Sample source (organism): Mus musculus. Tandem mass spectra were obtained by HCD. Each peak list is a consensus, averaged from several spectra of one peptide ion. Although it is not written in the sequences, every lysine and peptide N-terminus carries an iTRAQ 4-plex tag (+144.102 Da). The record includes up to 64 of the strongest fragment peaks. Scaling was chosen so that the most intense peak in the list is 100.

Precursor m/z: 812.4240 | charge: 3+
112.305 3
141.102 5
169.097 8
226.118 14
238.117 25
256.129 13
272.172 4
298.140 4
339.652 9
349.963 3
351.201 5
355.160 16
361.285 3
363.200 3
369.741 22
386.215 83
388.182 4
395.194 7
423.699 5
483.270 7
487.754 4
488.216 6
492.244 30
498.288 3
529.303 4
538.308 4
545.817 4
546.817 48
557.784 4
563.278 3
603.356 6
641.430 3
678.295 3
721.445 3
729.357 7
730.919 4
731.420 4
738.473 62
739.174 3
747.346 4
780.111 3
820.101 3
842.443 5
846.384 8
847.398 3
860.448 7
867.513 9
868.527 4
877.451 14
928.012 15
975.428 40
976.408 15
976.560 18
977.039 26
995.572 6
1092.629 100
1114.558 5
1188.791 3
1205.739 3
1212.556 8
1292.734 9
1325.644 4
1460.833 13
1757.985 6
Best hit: SAT[Phospho]PPPAEPASLPQEPPKPR
Probability correct: 0.70
Other candidates: S[Phospho]ATPPPAEPASLPQEPPKPR 0.30
Fragment annotation (top candidate): 272.172 -> y2 | 641.430 -> y4 | 738.473 -> y5 | 369.741 -> y5 2+ | 867.513 -> y6 | 995.572 -> y7 | 498.288 -> y7 2+ | 1092.629 -> y8 | 546.817 -> y8 2+ | 603.356 -> y9 2+ | 1292.734 -> y10 | 1460.833 -> y12 | 730.919 -> y12 2+ | 1757.985 -> y15 | 928.012 -> y16 2+ | 678.295 -> b5 | 846.384 -> b7 | 975.428 -> b8 | 721.445 -> y5-NH3 | 538.308 -> y8-NH3 2+ | 386.215 -> b3-H3PO4 | 483.270 -> b4-H3PO4 | 877.451 -> b8-H3PO4 | 1212.556 -> b11-H2O | 1325.644 -> b12-H2O | 141.102 -> int. PA-CO | 169.097 -> int. PA | 226.118 -> int. PQ | 238.117 -> int. PAS-H2O | 256.129 -> int. PAS | 298.140 -> int. PAE | 355.160 -> int. PQE | 363.200 -> int. PPPA | 395.194 -> int. PPAE | 492.244 -> int. PPPAE | 563.278 -> int. PPAEPA | 731.420 -> y12 2+ isotope | 847.398 -> b7 isotope | 868.527 -> y6 isotope